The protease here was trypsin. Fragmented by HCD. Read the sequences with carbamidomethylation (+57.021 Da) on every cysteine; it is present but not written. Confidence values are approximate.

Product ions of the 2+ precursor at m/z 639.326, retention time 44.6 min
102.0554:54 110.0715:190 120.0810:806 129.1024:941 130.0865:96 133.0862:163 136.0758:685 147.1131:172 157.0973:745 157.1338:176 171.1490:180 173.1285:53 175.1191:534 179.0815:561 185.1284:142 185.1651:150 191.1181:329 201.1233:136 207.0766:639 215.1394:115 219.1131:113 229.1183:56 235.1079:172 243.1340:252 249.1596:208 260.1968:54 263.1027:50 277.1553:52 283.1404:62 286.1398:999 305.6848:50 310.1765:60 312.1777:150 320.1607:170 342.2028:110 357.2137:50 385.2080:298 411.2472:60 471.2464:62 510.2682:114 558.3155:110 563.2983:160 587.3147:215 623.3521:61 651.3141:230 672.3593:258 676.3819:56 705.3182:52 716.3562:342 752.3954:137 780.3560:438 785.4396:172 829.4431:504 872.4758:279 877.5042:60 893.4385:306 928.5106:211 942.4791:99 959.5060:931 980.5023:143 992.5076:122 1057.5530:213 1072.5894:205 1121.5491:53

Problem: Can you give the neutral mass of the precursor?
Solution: Using (m/z − 1.00728) × 2, the mass is 1276.637 Da.

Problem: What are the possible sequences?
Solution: (carb)-IEVIEIM(ox)TDR
Conf.: very likely
Competing matches: -

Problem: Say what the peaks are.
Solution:
- 286.14: b(2)
- 129.10: a(1)
- 157.10: b(1)
- 175.12: y(1)
- 829.44: y(7)-CH4SO
- 780.36: y(6)
- 716.36: y(6)-CH4SO
- 893.44: y(7)
- 385.21: b(3)
- 651.31: y(5)
- 587.31: y(5)-CH4SO
- 1057.55: y(9)-CH4SO
- 928.51: y(8)-CH4SO
- 992.51: y(8)
- 342.20: internal-EVI
- 471.25: internal-EVIE
- 102.06: E immonium
- 1121.55: y(9)
- 357.21: a(3)

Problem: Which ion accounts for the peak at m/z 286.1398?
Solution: m/z 286.1398 is labelled b(2), which refers to the first 2 residues (IE), charge 1+.

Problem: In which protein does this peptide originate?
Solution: Heterogeneous nuclear ribonucleoprotein A1 (Hnrnpa1, P49312), residues 131 to 140 (other genes whose proteins hold it: 1).